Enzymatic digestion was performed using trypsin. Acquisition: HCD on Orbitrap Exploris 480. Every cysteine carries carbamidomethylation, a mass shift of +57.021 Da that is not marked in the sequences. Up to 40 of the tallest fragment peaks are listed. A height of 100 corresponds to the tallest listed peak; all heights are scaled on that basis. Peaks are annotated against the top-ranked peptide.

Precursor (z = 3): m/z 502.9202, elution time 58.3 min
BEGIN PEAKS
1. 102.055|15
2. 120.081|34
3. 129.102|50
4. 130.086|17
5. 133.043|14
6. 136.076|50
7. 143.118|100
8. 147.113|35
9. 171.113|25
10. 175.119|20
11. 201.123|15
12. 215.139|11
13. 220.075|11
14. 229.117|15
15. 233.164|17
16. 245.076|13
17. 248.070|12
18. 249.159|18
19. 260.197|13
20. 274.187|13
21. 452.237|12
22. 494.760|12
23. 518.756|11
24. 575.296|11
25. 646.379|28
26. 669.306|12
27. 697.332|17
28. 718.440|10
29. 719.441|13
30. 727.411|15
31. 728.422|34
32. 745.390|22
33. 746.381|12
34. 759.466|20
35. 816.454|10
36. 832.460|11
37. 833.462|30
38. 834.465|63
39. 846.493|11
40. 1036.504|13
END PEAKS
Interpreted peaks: 102.055 (imm E), 120.081 (imm F), 175.119 (y1), 201.123 (a2), 229.117 (b2), 452.237 (y7-H2O^2), 518.756 (y8^2), 575.296 (y9^2), 697.332 (y11^2), 1036.504 (y8)
Peptide: LDELDENFVKER
Confidence in the match: highly likely
Elemental formula: C65H103N17O24
Precursor error: +1.7 ppm
Bonds covered: 5 of 11
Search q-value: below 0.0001
Source protein: Isoleucine--tRNA ligase (ileS, A0A6N2TT18)
Position in protein: 394-405
Protein's organism: Bacteroides intestinalis
Measured neutral mass: 1505.739 Da
Order not fixed by the main ion series: D5-E11